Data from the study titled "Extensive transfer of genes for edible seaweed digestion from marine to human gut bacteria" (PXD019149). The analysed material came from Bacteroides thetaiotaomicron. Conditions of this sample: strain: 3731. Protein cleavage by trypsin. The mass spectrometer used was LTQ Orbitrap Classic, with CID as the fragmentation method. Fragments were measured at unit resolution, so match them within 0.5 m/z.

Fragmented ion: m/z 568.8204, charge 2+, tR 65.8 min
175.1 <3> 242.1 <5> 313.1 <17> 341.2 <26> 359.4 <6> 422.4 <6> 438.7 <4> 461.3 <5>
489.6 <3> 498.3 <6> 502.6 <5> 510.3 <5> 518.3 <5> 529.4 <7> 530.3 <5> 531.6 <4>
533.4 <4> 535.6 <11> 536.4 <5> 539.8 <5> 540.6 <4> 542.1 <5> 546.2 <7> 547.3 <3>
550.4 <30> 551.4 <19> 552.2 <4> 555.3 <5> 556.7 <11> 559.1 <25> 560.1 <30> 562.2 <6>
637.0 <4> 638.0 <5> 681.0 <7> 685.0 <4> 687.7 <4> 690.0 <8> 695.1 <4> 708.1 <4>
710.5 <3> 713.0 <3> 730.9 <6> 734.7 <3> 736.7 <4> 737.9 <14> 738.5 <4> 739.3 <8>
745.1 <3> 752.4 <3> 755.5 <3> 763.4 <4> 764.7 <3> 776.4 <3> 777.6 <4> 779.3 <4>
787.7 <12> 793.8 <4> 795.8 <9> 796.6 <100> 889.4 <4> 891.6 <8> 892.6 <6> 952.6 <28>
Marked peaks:
796.6  y6
952.6  y8
341.2  b4
313.1  a4
560.1  parent-H2O++
Assignment: ALGVPFEYLK
Confidence: 99%
Modifications: none | Molecular formula: C56H85N11O14 | Monoisotopic mass: 1135.6277 Da | Share of listed intensity explained: 35% | Order not fixed by the main ion series: A1-L2, G3-V4, P5-K10